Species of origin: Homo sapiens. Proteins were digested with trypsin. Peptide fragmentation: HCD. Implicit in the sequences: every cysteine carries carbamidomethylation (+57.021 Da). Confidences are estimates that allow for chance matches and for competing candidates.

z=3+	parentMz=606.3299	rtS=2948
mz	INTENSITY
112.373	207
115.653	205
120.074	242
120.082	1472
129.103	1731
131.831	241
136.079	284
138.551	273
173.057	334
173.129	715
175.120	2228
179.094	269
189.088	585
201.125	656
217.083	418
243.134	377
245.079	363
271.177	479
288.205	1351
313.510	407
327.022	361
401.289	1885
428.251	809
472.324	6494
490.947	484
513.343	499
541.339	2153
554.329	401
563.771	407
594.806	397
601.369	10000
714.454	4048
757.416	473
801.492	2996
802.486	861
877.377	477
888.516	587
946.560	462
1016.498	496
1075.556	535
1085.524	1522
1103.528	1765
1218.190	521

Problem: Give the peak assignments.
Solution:
| m/z | ion |
|---|---|
| 175.12 | y1 |
| 288.21 | y2 |
| 401.29 | y3 |
| 472.32 | y4 |
| 601.37 | y5 |
| 714.45 | y6 |
| 801.49 | y7 |
| 888.52 | y8 |
| 428.25 | b4 |
| 541.34 | b5 |
| 757.42 | b7 |
| 1016.50 | b10 |
| 1103.53 | b11 |
| 271.18 | y2-NH3 |
| 1085.52 | b11-H2O |
| 513.34 | a5 |
| 173.06 | internal-DG |
| 173.13 | internal-IS-CO |
| 189.09 | internal-SQ(deam)-CO |
| 201.13 | internal-IS |
| 217.08 | internal-SQ(deam) |
| 243.13 | internal-LE |
| 245.08 | internal-Q(deam)D |

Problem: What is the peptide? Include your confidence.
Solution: KEGLISQ(deam)DGSSLEALLR (near certain, 99%)

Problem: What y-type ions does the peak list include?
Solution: y1, y2, y3, y4, y5, y6, y7 and y8.

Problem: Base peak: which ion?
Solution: m/z 601.369, ion y5, the last 5 residues (EALLR), charge 1+.